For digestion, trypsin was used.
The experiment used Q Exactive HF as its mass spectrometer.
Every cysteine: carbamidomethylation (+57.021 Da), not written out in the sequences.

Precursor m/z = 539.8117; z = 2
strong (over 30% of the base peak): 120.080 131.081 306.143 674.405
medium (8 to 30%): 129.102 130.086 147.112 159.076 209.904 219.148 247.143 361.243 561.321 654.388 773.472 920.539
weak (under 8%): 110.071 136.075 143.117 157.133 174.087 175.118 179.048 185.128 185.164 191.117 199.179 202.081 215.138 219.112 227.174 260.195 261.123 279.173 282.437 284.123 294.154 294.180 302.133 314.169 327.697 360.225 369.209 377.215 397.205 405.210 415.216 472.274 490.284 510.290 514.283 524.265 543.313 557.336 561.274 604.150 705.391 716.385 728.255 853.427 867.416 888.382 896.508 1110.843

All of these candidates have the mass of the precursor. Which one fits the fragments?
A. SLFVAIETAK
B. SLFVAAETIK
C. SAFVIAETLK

Candidate C, SAFVIAETLK.

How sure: 0.99
Ions assigned:
m/z 120.080: immonium F
m/z 674.405: y6
m/z 306.143: b3
m/z 131.081: a2
m/z 773.472: y7
m/z 561.321: y5
m/z 219.148: internal FV-28
m/z 159.076: b2
m/z 147.112: y1
m/z 920.539: y8
m/z 247.143: internal FV
m/z 361.243: y3
m/z 129.102: y1-18
m/z 130.086: y1-17
m/z 157.133: internal IA-28
m/z 185.128: internal IA
m/z 490.284: y4
m/z 260.195: y2
m/z 415.216: internal IAET
m/z 302.133: internal AET
m/z 405.210: b4
m/z 377.215: a4
m/z 472.274: y4-18
m/z 284.123: internal AET-18
m/z 314.169: internal IAE
m/z 215.138: internal TL
m/z 219.112: internal AF
m/z 191.117: internal AF-28
m/z 543.313: y5-18
m/z 360.225: internal FVI